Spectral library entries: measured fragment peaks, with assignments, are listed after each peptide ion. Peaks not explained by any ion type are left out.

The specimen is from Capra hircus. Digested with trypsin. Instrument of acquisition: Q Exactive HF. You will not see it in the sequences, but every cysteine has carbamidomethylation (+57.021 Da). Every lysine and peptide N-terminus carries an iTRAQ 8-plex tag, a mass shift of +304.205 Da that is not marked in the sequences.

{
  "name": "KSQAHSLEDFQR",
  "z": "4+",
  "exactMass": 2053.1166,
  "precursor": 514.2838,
  "peakList": [[110.071, 100, "Imm-H"], [476.801, 37, "b3^2"], [512.320, 29, "b4^2"], [450.246, 20, "y3"], [894.432, 19, "y7"], [369.256, 19, "b1^2"], [175.119, 16, "y1"], [694.316, 13, "y5"], [807.397, 11, "y6"], [412.773, 11, "b2^2"], [565.272, 10, "y4"], [467.796, 8, "b3-H2O^2"], [403.766, 6, "b2-H2O^2"], [101.071, 6, "Imm-Q"], [416.582, 5, "b6^3"], [286.151, 4, "y2-NH3"], [387.569, 4, "b5^3"], [225.098, 3, "internal HS"]]
}
Estimated confidence: very high, 99%

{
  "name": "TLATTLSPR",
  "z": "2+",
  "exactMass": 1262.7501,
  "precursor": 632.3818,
  "peakList": [[255.146, 100, "y2-NH3"], [858.502, 74, "y8"], [745.420, 57, "y7"], [175.119, 51, "y1"], [674.387, 43, "y6"], [272.172, 41, "y2"], [406.256, 40, "b1"], [519.334, 35, "b2"], [623.375, 35, "p-H2O^2"], [342.177, 32, "y3-NH3"], [590.388, 32, "b3"], [573.328, 23, "y5"]]
}
Estimated confidence: very high, 99%

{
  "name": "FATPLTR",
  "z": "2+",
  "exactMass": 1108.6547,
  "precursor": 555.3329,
  "peakList": [[175.119, 100, "y1"], [658.388, 69, "y6"], [486.305, 59, "y4"], [469.276, 55, "y4-NH3"], [452.278, 46, "b1"], [624.364, 42, "b3"], [259.139, 36, "y2-NH3"], [523.314, 29, "b2"], [606.355, 28, "b3-H2O"], [183.150, 25, "internal PL-CO"], [158.093, 19, "y1-NH3"], [424.284, 18, "a1"], [587.353, 17, "y5"], [211.144, 17, "internal PL"], [312.192, 16, "internal TPL"], [276.167, 15, "y2"], [305.210, 14, "intact tag"], [112.087, 13, "Imm-R-NH3"]]
}
Estimated confidence: very high, 98%

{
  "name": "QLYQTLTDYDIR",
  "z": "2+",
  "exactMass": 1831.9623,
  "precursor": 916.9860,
  "peakList": [[288.203, 100, "y2"], [433.266, 42, "b1"], [175.119, 39, "y1"], [566.297, 20, "y4"], [136.076, 19, "Imm-Y"], [546.353, 12, "b2"], [1400.708, 12, "y11"], [1287.615, 8, "y10"], [996.496, 8, "y8"], [709.412, 7, "b3"], [101.071, 7, "Imm-Q"], [405.274, 7, "a1"], [271.178, 7, "y2-NH3"], [305.212, 6, "intact tag"], [112.087, 5, "Imm-R-NH3"]]
}
Estimated confidence: very high, 99%